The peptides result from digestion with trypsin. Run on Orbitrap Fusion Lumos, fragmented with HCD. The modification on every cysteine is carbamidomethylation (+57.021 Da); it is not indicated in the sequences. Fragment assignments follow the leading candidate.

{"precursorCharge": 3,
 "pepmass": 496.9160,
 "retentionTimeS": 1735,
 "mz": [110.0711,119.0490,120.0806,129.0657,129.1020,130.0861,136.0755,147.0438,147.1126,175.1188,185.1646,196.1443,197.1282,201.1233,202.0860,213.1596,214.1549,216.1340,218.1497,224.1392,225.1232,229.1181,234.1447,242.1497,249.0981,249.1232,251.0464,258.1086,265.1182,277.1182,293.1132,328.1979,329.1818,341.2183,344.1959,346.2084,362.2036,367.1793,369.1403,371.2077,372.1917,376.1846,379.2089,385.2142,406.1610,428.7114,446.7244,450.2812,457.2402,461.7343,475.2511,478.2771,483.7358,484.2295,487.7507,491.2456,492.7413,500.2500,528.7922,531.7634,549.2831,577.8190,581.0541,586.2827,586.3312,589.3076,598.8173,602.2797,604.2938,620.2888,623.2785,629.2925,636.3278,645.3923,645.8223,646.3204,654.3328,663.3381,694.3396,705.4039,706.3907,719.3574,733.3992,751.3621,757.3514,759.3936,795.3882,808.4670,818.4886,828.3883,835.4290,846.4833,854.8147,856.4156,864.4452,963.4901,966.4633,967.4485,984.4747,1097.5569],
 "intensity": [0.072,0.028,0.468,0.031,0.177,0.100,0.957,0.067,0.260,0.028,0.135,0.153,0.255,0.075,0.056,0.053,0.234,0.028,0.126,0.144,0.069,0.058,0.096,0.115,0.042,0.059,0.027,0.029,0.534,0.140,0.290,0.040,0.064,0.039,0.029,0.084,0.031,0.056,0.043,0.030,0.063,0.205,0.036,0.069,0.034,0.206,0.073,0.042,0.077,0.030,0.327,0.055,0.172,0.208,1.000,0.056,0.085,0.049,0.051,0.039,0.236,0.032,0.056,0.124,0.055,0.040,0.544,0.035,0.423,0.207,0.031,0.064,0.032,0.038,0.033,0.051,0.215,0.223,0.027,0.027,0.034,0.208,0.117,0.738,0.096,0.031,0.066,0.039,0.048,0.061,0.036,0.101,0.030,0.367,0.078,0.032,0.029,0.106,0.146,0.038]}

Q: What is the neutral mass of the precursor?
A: 1487.726 Da, which is the difference m/z − 1.00728 multiplied by 3.

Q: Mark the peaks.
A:
mz,ion
147.1126,y1 +K
234.1447,y2 +S
362.2036,y3 +Q
491.2456,y4 +E
620.2888,y5 +E
719.3574,y6 +V
856.4156,y7 +H
428.7114,y7^2
984.4747,y8 +Q
492.7413,y8^2
1097.5569,y9 +I
549.2831,y9^2
598.8173,y10^2 +V
663.3381,y11^2 +E
293.1132,b2 +YE
129.1020,y1-H2O
130.0861,y1-NH3
216.1340,y2-H2O
344.1959,y3-H2O
602.2797,y5-H2O
966.4633,y8-H2O
967.4485,y8-NH3
483.7358,y8-H2O^2
484.2295,y8-NH3^2
654.3328,y11-H2O^2
265.1182,a2
185.1646,internal VI-CO
201.1233,internal EV-CO
213.1596,internal VI
214.1549,internal IQ-CO
229.1181,internal EV
242.1497,internal IQ
258.1086,internal EQ
341.2183,internal VIQ
379.2089,internal IQH
478.2771,internal VIQH
110.0711,imm(H)
136.0755,imm(Y)

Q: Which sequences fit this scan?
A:
1. YEVIQHVEEQSK - very strong, 99%

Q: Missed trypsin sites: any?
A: Count: 0.